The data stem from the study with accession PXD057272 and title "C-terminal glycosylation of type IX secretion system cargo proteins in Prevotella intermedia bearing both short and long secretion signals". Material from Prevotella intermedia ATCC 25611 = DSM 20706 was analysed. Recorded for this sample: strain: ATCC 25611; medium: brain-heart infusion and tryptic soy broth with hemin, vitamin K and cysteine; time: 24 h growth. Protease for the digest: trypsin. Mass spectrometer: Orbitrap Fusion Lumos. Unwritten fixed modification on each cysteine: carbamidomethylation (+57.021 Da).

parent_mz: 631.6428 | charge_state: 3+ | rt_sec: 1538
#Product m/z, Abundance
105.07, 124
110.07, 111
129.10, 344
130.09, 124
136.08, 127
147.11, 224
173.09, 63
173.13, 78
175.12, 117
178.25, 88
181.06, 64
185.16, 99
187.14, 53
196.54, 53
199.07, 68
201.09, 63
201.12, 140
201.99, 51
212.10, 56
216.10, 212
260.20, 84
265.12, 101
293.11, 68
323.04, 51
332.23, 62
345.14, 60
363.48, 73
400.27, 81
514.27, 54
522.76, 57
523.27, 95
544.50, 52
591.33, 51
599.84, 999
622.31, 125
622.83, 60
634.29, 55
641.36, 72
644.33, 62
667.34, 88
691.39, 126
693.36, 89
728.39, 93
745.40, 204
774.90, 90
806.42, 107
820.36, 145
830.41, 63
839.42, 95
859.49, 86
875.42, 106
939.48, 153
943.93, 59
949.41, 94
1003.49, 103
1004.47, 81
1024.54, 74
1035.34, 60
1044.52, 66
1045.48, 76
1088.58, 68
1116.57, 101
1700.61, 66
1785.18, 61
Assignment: SQEYVIETHDQYPRK, probability 99%
Chemical formula: C83H125N23O28 | Mass error: +0.1 ppm | Bond coverage: 8 of 14 | Order not shown by the fragments: S1-Q2, V5-E7, T8-H9, Q11-Y12, P13-R14
Fragment annotation:
mz,ion
110.07,H immonium
129.10,y1-18
130.09,y1-17
136.08,Y immonium
147.11,y1
199.07,b2-17
216.10,b2
345.14,b3
400.27,y3
522.76,y8^2+
691.39,y5
693.36,y11^2+
774.90,y12^2+
806.42,y6
830.41,y13-18^2+
839.42,y13^2+
1044.52,y8
Probably co-isolated: LREEISM(ox)QIK/2 at m/z 631.84, with y2 260.20, b5 641.36, b6 728.39, b8 1003.49, b9 1116.57